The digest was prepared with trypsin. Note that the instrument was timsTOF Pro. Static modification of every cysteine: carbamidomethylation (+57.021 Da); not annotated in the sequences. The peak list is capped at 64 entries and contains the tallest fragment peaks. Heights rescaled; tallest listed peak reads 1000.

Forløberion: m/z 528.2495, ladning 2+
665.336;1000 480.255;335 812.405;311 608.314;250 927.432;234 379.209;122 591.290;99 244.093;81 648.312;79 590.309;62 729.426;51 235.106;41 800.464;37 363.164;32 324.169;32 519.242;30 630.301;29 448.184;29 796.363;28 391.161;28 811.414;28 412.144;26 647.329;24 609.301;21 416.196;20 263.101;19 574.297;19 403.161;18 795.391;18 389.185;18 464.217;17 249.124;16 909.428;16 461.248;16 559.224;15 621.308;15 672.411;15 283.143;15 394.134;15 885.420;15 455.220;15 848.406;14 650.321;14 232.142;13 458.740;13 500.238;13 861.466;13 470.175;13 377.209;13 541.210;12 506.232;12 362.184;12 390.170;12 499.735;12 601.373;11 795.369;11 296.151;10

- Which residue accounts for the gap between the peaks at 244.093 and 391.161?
  The residue matching the gap of 147.068 is phenylalanine (F), residue mass 147.068.

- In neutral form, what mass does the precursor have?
  Multiplying (m/z − 1.00728) by 2 gives a neutral mass of 1054.484 Da.

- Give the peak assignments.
  232.14: y2
379.21: y3
480.26: y4
608.31: y5
665.34: y6
812.41: y7
927.43: y8
464.22: y8 2+
499.74: y9 2+
244.09: b3
391.16: b4
448.18: b5
362.18: y3-NH3
590.31: y5-H2O
591.29: y5-NH3
296.15: y5-NH3 2+
647.33: y6-H2O
648.31: y6-NH3
324.17: y6-H2O 2+
909.43: y8-H2O
363.16: a4
519.24: parent-H2O 2+
235.11: internal DF-CO
249.12: internal TF
263.10: internal DF
500.24: y9 2+ iso1

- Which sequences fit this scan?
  {"GADFGQTFGR": 0.99}